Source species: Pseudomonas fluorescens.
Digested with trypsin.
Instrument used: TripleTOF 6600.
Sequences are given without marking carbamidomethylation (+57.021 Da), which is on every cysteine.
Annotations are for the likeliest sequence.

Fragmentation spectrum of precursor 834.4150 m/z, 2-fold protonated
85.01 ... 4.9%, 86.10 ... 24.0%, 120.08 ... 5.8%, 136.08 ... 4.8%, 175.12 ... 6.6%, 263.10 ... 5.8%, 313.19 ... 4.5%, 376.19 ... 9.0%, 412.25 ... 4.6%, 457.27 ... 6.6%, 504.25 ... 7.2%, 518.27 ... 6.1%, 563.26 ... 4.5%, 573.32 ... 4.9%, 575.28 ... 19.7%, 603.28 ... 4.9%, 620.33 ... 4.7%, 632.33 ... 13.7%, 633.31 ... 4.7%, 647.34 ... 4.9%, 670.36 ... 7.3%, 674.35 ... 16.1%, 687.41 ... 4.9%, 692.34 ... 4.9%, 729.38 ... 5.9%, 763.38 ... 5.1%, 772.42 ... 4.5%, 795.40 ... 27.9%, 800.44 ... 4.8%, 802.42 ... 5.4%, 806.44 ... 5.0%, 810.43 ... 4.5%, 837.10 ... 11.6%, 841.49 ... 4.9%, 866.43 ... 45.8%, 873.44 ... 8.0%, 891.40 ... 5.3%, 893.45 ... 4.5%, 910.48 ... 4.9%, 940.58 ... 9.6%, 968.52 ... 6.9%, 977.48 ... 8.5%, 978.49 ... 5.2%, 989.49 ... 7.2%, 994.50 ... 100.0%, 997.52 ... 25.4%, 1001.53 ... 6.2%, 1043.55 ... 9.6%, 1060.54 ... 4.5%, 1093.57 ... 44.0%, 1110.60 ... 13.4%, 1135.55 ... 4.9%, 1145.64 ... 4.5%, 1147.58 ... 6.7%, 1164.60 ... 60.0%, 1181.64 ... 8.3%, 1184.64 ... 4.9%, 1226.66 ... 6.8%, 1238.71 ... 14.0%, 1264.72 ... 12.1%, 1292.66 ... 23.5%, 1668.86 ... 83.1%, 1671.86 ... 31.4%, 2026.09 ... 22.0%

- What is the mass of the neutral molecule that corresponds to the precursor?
  Applying (m/z − 1.00728) × 2 yields 1666.815 Da.

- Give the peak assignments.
  86.10 (imm(L/I)); 120.08 (imm(F)); 136.08 (imm(Y)); 175.12 (y1); 263.10 (b2); 313.19 (IQA internal); 376.19 (b3); 504.25 (b4); 575.28 (b5); 632.33 (y5); 674.35 (b6); 795.40 (y6); 802.42 (b7); 866.43 (y7); 873.44 (b8); 977.48 (y8-NH3); 994.50 (y8); 1093.57 (y9); 1147.58 (y10-NH3); 1164.60 (y10); 1292.66 (y11)

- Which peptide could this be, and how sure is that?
  1. DFIQAVQAYNTEIR [high, 90%]

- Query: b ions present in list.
  b2, b3, b4, b5, b6, b7 and b8.